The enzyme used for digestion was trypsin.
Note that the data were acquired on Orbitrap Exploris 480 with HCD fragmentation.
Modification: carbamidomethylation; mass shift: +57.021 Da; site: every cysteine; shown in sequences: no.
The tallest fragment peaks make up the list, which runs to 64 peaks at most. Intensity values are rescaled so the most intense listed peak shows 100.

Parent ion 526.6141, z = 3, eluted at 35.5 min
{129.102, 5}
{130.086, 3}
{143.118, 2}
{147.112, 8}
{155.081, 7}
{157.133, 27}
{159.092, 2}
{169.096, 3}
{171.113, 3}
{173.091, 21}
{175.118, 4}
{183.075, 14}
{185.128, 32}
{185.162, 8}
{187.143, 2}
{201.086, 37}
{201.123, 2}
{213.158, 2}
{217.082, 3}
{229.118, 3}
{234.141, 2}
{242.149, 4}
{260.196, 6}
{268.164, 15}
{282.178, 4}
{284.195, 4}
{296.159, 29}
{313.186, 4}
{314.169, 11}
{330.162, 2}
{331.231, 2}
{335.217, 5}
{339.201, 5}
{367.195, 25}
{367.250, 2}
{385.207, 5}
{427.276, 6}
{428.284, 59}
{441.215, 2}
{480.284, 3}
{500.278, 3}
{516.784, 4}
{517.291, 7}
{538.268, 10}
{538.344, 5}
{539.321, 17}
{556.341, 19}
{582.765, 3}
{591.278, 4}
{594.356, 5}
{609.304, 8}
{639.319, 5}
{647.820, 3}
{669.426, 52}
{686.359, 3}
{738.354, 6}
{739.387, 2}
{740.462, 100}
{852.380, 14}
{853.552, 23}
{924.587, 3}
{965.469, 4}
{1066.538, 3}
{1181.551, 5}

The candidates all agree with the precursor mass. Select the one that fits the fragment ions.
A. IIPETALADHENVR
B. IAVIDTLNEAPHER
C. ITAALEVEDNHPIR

Option: B; peptide: IAVIDTLNEAPHER.

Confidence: high, 99%
Ions assigned:
- y1 +R, 175.118
- y3 +HE, 441.215
- y4 +P, 538.268
- y5 +A, 609.304
- y6 +E, 738.354
- y7 +N, 852.380
- y8 +L, 965.469
- y9 +T, 1066.538
- y10 +D, 1181.551
- y10^2, 591.278
- y11^2 +I, 647.820
- b2 +IA, 185.128
- b3 +V, 284.195
- y5-H2O^2, 296.159
- y10-NH3^2, 582.765
- y11-NH3^2, 639.319
- a2, 157.133
- internal IDT, 330.162